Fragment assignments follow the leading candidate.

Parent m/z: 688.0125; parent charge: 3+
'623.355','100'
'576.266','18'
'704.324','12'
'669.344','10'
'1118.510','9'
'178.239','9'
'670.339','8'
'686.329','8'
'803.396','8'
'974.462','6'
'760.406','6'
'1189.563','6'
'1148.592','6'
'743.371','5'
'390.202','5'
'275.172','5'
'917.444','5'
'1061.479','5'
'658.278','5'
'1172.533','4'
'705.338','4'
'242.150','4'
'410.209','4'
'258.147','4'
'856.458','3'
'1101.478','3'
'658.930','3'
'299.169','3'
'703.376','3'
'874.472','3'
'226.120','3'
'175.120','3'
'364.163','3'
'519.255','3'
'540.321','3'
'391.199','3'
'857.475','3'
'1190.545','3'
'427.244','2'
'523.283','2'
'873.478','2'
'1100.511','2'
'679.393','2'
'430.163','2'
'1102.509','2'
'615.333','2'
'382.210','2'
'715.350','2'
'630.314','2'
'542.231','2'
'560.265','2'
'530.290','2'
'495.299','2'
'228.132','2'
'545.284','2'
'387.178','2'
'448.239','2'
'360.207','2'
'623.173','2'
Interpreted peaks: b3 = 242.150, y2-NH3 = 258.147, y2 = 275.172, y3 = 390.202, int NLY = 391.199, b5-NH3 = 410.209, int QGED = 430.163, b6-NH3 = 523.283, b6 = 540.321, y5 = 576.266, b7 = 703.376, y6 = 704.324, b8-NH3 = 743.371, b8 = 760.406, y7 = 803.396, b9-NH3 = 856.458, b9 = 873.478, y8 = 917.444, y9 = 974.462, y10 = 1061.479, y11-H2O = 1100.511, y11-NH3 = 1101.478, y11 = 1118.510, y12-NH3 = 1172.533, y12 = 1189.563
Ranking:
1. AGIANLYGLAGSGNVQGEDQK: almost certain, 99%
Modifications: none; Calculated mass: 2061.0127 Da; Explained intensity: 38%; Observed mass: 2061.016 Da; Residues the ladder does not order: A1-I3, A4-L6, G17-E18, Q20-K21

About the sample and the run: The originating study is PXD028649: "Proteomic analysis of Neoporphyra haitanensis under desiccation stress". Species sampled: Pyropia haitanensis. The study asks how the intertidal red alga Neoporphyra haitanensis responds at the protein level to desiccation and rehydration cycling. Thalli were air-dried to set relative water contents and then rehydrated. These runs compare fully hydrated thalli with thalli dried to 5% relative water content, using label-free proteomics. The sample: material: thalli; treatment: desiccation to 5% relative water content. Proteins were digested with trypsin. Instrument used: Orbitrap Fusion Lumos. Fragmentation used: HCD.